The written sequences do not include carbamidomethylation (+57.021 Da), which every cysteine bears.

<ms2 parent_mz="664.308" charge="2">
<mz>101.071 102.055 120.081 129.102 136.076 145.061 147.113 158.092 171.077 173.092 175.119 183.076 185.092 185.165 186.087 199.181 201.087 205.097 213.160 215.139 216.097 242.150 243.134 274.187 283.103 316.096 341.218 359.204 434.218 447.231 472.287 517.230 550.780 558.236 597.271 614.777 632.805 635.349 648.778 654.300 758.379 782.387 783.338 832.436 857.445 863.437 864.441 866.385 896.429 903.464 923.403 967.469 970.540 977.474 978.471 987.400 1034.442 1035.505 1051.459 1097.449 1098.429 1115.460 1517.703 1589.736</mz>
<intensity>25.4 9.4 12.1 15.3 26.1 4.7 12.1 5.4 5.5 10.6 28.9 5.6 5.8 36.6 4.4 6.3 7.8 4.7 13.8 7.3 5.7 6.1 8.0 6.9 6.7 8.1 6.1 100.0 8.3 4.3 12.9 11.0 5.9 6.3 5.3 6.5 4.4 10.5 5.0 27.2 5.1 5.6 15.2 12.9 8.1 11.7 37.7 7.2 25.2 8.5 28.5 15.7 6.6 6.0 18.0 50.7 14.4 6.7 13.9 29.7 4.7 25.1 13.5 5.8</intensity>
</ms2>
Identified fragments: 175.12 y(1) +R, 274.19 y(2) +V, 434.22 y(3) +C, 654.30 y(5) +GY, 783.34 y(6) +E, 987.40 y(8) +GM(ox), 1115.46 y(9) +Q, 558.24 y(9)(2+), 614.78 y(10)(2+) +L, 213.16 b(2) +VL, 341.22 b(3) +Q, 158.09 y(1)-17, 866.39 y(7)-64, 923.40 y(8)-64, 1051.46 y(9)-64, 1097.45 y(9)-18, 1098.43 y(9)-17, 185.17 a(2), 101.07 Q immonium, 102.06 E immonium, 136.08 Y immonium
Candidate: VLQGM(ox)EGYCVR
How sure: 99%
Lower-ranked matches: none close
PTMs: oxidation on M5 | Elemental formula: C55H90N16O18S2 | Share of listed intensity explained: 43% | Bond coverage: 8 of 10 | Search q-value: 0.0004 | Measured neutral mass: 1326.601 Da | Order not fixed by the main ion series: G4-M5, G7-Y8

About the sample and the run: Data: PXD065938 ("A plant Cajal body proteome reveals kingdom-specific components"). Organism: Nicotiana benthamiana. Sample conditions: material: leaf nuclear fractions and isolated Cajal bodies; extract: fluorescence-activated sorted nuclei and particles, crosslink reversed; method: label-free, Orbitrap Exploris 480, top20 HCD; pooled peak list. Cleavage enzyme: trypsin. Where isotope peaks gave a fragment's charge, it was converted to its singly charged m/z.